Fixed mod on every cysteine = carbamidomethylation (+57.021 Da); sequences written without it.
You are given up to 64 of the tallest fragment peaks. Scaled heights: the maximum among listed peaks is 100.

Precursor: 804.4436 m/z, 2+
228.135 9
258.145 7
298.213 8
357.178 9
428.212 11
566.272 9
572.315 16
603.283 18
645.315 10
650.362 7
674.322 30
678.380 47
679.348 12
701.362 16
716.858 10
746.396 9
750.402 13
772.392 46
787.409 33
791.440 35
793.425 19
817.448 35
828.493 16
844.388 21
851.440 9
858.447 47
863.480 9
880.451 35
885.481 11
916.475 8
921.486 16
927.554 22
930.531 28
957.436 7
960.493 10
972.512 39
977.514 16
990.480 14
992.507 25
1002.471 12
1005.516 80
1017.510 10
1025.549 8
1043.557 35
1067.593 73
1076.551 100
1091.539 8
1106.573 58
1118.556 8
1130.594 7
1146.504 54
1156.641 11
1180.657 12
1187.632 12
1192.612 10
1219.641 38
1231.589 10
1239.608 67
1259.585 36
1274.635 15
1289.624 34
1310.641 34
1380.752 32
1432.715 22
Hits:
- VQEAIHLWELLEK, probability 99%
Modifications: none
Elemental formula: C75H118N18O21
Calculated monoisotopic mass: 1606.8719 Da
Explained intensity: 26%
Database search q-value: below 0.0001
Protein: Eukaryotic translation initiation factor 3 subunit K (BN1205_072805, A0A125YTI3)
Residues: 107-119
Taxon: Toxoplasma gondii
Observed mass: 1606.873 Da
Order not shown by the fragments: V1-Q2, L11-K13
Identified fragments:
228.135 9 b2
258.145 7 y2-H2O
298.213 8 ?
357.178 9 b3
428.212 11 b4
566.272 9 internal-HLWE
572.315 16 ?
603.283 18 ?
645.315 10 ?
650.362 7 ?
674.322 30 ?
678.380 47 ?
679.348 12 ?
701.362 16 ?
716.858 10 ?
746.396 9 y12-NH3(2+)
750.402 13 ?
772.392 46 ?
787.409 33 ?
791.440 35 b7
793.425 19 ?
817.448 35 y6
828.493 16 ?
844.388 21 ?
851.440 9 ?
858.447 47 ?
863.480 9 ?
880.451 35 ?
885.481 11 ?
916.475 8 ?
921.486 16 ?
927.554 22 ?
930.531 28 y7
957.436 7 ?
960.493 10 b8-NH3
972.512 39 ?
977.514 16 b8
990.480 14 ?
992.507 25 ?
1002.471 12 ?
1005.516 80 ?
1017.510 10 ?
1025.549 8 ?
1043.557 35 ?
1067.593 73 y8
1076.551 100 ?
1091.539 8 ?
1106.573 58 b9
1118.556 8 ?
1130.594 7 ?
1146.504 54 ?
1156.641 11 ?
1180.657 12 y9
1187.632 12 ?
1192.612 10 ?
1219.641 38 b10
1231.589 10 ?
1239.608 67 ?
1259.585 36 ?
1274.635 15 ?
1289.624 34 ?
1310.641 34 ?
1380.752 32 y11
1432.715 22 ?

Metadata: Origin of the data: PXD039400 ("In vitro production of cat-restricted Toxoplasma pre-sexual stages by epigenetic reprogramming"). Organisms in this study: Homo sapiens and Toxoplasma gondii RH. The digesting enzyme was trypsin. The instrument used was Q Exactive HF.